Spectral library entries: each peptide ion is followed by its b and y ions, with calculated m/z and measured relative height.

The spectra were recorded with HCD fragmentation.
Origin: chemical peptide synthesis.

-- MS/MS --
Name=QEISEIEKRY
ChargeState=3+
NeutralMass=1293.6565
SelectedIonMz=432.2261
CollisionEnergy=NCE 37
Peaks
595.320 [100] "y4"
466.277 [67] "y3"
708.404 [63] "y5"
924.479 [41] "y7"
462.743 [39] "y7++"
354.706 [19] "y5++"
338.182 [18] "y2"
837.446 [18] "y6"
182.081 [9] "y1"
419.227 [5] "y6++"
519.285 [4] "y8++"
258.108 [3] "b2"
298.164 [2] "y4++"
371.193 [1] "b3"

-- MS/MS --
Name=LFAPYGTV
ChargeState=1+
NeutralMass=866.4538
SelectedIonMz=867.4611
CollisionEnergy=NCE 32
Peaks
536.271 [100] "y5"
607.309 [28] "y6"
261.160 [21] "b2"
332.197 [8] "b3"
439.219 [7] "y4"
276.155 [5] "y3"
219.134 [4] "y2"
429.250 [3] "b4"
649.334 [2] "b6"

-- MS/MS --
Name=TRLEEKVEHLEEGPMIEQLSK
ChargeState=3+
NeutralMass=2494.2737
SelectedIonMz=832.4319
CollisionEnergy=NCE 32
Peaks
618.341 [100] "b10++"
561.799 [90] "b9++"
889.941 [86] "b15++"
234.145 [71] "y2"
747.383 [71] "b12++"
775.894 [71] "b13++"
682.862 [62] "b11++"
946.483 [57] "b16++"
1002.529 [48] "y9"
1011.004 [48] "b17++"
147.113 [38] "y1"
1131.571 [38] "y10"
985.531 [33] "b8"
1075.033 [33] "b18++"
1260.614 [33] "y11"
347.229 [29] "y3"
824.420 [29] "b14++"
945.507 [29] "y8"
1122.590 [24] "b9"
475.287 [19] "y4"
629.325 [19] "b5"
717.414 [19] "y6"
1373.698 [19] "y12"
500.283 [14] "b4"
757.420 [14] "b6"
856.489 [14] "b7"
755.882 [10] "y13++"
820.403 [10] "y14++"

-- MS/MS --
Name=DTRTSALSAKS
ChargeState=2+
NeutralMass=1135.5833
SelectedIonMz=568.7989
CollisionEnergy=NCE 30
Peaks
903.453 [100] "b9"
511.285 [75] "y10++"
832.416 [35] "b8"
234.145 [33] "y2"
745.384 [28] "b7"
392.214 [9] "y4"
632.300 [9] "b6"
305.182 [7] "y3"
416.712 [5] "b8++"
516.278 [5] "b10++"
373.183 [3] "b3"
452.230 [2] "b9++"
505.298 [2] "y5"
106.050 [1] "y1"
561.263 [1] "b5"
764.415 [1] "y8"
1031.548 [1] "b10"

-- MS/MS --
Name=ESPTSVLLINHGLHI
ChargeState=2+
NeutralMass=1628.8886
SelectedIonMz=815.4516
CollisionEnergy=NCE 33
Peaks
1029.620 [100] "y9"
916.536 [94] "y8"
269.161 [68] "y2"
690.368 [64] "y6"
803.452 [64] "y7"
707.414 [50] "y13++"
439.266 [39] "y4"
1215.721 [34] "y11"
576.325 [33] "y5"
1128.689 [28] "y10"
608.364 [16] "y11++"
1316.769 [16] "y12"
1413.821 [12] "y13"
714.367 [11] "b7"
217.082 [10] "b2"
601.283 [10] "b6"
750.930 [9] "y14++"
382.245 [7] "y3"
415.182 [7] "b4"
827.451 [7] "b8"
658.888 [6] "y12++"

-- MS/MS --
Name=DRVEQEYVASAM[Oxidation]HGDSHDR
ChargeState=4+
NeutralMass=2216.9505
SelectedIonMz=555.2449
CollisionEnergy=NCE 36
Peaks
757.348 [100] "b6"
686.285 [43] "y6"
600.247 [38] "y11++"
920.411 [35] "b7"
628.305 [32] "b5"
823.344 [32] "y7"
500.246 [28] "b4"
412.176 [27] "y7++"
564.728 [23] "y10++"
175.119 [22] "y1"
514.237 [22] "y4"
649.781 [19] "y12++"
485.693 [9] "y8++"
521.212 [8] "y9++"
272.135 [7] "b2"
371.204 [7] "b3"
290.146 [5] "y2"
731.312 [5] "y13++"
427.205 [4] "y3"
970.380 [4] "y8"
314.656 [2] "b5++"
379.177 [2] "b6++"
1019.479 [2] "b8"

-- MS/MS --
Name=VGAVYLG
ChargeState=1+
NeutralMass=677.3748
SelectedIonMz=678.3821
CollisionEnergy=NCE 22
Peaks
603.350 [100] "b6"
490.266 [57] "b5"
327.203 [27] "b4"
352.187 [22] "y3"
228.134 [5] "b3"
451.255 [4] "y4"
522.292 [1] "y5"

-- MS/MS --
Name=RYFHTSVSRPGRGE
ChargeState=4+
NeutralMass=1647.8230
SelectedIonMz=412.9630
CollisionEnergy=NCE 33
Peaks
523.273 [100] "y10++"
467.240 [81] "b3"
472.749 [81] "y9++"
515.257 [36] "y5"
302.653 [20] "b4++"
429.233 [20] "y8++"
320.172 [19] "b2"
501.264 [14] "b13+++"
604.299 [10] "b4"
379.699 [9] "y7++"
353.177 [8] "b5++"
591.802 [7] "y11++"
258.132 [6] "y5++"
394.871 [6] "y11+++"
418.204 [6] "y4"
205.082 [2] "y2"
361.183 [2] "y3"
396.693 [2] "b6++"
665.337 [2] "y12++"
148.060 [1] "y1"
336.183 [1] "y6++"
489.743 [1] "b8++"

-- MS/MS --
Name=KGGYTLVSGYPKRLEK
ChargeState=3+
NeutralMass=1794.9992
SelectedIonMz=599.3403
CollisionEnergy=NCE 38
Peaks
136.074 [100] "Imm-Y"
770.488 [67] "y6"
1077.605 [44] "y9"
620.340 [34] "b6"
385.748 [28] "y6++"
507.256 [16] "b5"
990.573 [16] "y8"
1176.674 [15] "y10"
147.113 [11] "y1"
545.341 [11] "y4"
673.436 [11] "y5"
863.462 [9] "b9"
539.306 [7] "y9++"
719.409 [7] "b7"
406.208 [6] "b4"
588.840 [5] "y10++"
933.552 [5] "y7"
186.124 [4] "b2"
834.459 [4] "y15++"
1289.758 [4] "y11"
467.279 [3] "y7++"
645.382 [3] "y11++"
695.906 [3] "y12++"
243.145 [2] "b3"
389.239 [2] "y3"
495.790 [2] "y8++"
806.441 [2] "b8"
1390.805 [2] "y12"
276.155 [1] "y2"
403.724 [1] "b8++"
825.454 [1] "b15++"
1026.526 [1] "b10"